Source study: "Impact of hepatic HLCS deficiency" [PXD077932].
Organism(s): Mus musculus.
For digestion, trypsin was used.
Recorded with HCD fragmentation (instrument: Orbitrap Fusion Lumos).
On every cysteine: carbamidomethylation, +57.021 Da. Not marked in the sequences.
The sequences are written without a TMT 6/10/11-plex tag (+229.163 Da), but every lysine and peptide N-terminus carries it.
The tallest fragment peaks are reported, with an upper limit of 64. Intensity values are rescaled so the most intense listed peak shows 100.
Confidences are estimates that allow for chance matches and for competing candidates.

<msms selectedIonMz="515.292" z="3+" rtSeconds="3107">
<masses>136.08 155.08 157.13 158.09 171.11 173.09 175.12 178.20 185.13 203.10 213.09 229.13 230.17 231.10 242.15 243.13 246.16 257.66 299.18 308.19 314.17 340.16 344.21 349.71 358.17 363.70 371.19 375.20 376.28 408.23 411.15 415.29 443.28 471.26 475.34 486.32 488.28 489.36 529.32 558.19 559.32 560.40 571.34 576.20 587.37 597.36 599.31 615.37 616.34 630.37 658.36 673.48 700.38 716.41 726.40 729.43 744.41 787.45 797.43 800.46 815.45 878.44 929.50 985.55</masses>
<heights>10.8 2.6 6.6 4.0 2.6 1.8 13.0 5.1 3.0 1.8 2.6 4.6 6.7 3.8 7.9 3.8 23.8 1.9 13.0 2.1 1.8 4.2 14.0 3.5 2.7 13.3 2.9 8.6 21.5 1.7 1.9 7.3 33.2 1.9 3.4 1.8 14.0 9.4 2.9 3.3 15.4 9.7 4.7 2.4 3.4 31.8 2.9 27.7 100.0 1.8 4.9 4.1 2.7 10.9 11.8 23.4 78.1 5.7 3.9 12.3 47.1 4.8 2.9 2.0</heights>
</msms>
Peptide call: NVATEALGALEAR
Confidence: very strong, 99%
Modified residues: only the fixed ones | Calculated monoisotopic mass: 1542.8569 Da | Intensity explained: 81% | Cleavages seen: 11 of 12 | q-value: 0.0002 | From protein: Receptor expression-enhancing protein 6 (Reep6, Q9JM62) | Protein positions: 16-28 | Stretches of unproven order: A3-T4
Interpreted peaks:
616.34 y6
744.41 b5
815.45 b6
443.28 b2
597.36 b4-H2O
615.37 b4
246.16 y2
729.43 y7
559.32 y5
488.28 y4
344.21 b1
175.12 y1
800.46 y8
726.40 b5-H2O
716.41 a5
375.20 y3
242.15 internal ALG
415.29 a2
230.17 intact tag
157.13 internal AL-CO
787.45 a6
229.13 y2-NH3
158.09 y1-NH3
797.43 b6-H2O
231.10 internal TE
243.13 internal LE
587.37 a4
185.13 internal AL
371.19 internal EALG
929.50 y9
599.31 y6-NH3
358.17 y3-NH3
213.09 internal TE-H2O
171.11 internal VA
155.08 internal AT-H2O
985.55 b8
471.26 y4-NH3
173.09 internal AT
203.10 internal TE-CO
486.32 a3
314.17 internal EAL